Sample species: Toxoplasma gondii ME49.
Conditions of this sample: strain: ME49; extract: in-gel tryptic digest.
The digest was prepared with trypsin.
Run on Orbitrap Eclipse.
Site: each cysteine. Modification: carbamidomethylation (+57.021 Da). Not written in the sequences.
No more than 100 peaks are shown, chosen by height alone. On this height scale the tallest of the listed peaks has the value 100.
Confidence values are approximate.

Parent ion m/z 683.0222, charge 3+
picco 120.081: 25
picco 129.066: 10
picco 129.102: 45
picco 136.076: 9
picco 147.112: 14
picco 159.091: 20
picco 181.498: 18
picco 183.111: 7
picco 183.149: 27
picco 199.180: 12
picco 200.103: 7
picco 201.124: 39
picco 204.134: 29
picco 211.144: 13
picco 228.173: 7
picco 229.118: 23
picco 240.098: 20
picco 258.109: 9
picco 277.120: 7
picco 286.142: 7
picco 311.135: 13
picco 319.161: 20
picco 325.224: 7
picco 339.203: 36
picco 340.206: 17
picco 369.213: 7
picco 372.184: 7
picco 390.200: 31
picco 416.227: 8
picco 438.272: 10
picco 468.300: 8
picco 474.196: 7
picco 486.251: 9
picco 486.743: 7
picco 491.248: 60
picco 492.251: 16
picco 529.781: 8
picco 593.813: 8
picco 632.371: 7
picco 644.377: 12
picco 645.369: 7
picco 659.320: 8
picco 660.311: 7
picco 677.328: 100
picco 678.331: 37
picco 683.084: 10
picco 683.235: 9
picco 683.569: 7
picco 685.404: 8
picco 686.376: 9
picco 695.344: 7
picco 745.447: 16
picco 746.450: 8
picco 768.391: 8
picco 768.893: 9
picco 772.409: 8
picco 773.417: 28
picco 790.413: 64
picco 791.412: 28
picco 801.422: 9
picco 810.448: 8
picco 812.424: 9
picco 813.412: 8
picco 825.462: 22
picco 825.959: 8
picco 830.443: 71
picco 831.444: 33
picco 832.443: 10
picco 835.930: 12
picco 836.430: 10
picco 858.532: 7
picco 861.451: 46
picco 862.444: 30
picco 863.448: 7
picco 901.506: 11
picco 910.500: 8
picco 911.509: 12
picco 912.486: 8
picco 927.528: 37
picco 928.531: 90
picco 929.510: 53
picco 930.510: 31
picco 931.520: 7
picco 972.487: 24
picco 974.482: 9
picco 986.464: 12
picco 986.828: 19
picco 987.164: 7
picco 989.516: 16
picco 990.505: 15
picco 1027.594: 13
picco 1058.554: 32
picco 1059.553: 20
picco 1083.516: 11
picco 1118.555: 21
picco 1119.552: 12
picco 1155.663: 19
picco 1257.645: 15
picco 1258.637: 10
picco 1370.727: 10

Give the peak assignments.
120.081,immonium F
129.102,y1-H2O
147.112,y1
159.091,immonium W
200.103,QA internal
201.124,VE-CO internal
204.134,y2
229.118,VE internal
240.098,EQ-H2O internal
258.109,EQ internal
277.120,FE internal
286.142,EGV internal
319.161,y3
325.224,b3
369.213,PVAT internal
372.184,y4-H2O
390.200,y4
474.196,WTAD internal
486.251,y9-H2O 2+
486.743,y9-NH3 2+
491.248,y5
492.251,y5 13C
529.781,b10 2+
593.813,b11 2+
644.377,b6
659.320,y6-H2O
677.328,y6
678.331,y6 13C
772.409,y7-H2O
773.417,b7
790.413,y7
791.412,y7 13C
812.424,b8-H2O
813.412,b8-NH3
830.443,b8
831.444,b8 13C
832.443,b8 13C2
861.451,y8
911.509,b9-H2O
912.486,b9-NH3
929.510,b9
930.510,b9 13C
931.520,b9 13C2
972.487,y9-NH3
989.516,y9
1058.554,b10
1059.553,b10 13C
1118.555,y10
1119.552,y10 13C
1257.645,b12
1370.727,b13

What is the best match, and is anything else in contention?
  KPVATFEGVEQALWTADGK: 99%

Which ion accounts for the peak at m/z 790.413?
m/z 790.413: y7, the last 7 residues (LWTADGK), charge 1+.

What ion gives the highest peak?
What appears at m/z 677.328 is y6, namely the last 6 residues (WTADGK), charge 1+.

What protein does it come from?
Eukaryotic translation initiation factor 2A (TGME49_258740, A0A125YPB8), residues 51 to 69.

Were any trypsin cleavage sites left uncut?
None.